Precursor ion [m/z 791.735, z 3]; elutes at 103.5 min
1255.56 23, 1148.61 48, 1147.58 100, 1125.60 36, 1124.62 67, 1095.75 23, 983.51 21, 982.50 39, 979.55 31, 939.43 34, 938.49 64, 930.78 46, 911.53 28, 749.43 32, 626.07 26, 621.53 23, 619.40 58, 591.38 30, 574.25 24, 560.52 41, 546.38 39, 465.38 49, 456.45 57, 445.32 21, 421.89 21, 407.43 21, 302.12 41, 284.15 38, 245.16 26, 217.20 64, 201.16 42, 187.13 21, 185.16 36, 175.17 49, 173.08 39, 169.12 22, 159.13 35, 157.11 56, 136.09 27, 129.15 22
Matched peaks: y_1 +R (175.17) | y_5 (591.38) | y_7 +SA (749.43) | y_9 +DD (979.55) | y_11 +PA (1147.58) | b_2 +AL (185.16) | b_8++ (445.32) | y_1-H2O or a_2 (157.11) | y_11++ or y_5-NH3 (574.25) | y_11 iso1 (1148.61)
Top hit: ALPFAEIFHSLPADDSAVSVMR (90%)
Monoisotopic mass: 2372.1835 Da; Cleavages seen: 7 of 21; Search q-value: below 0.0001

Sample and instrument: The sample was obtained from Mycolicibacterium smegmatis. Conditions of this sample: material: whole cells; medium: Middlebrook 7H9; time: mid-exponential phase (OD600 0.8); genotype: wild type. Protease: trypsin. Mass spectrometer used: Orbitrap Fusion. Low-resolution MS/MS; allow 0.5 m/z on fragment masses.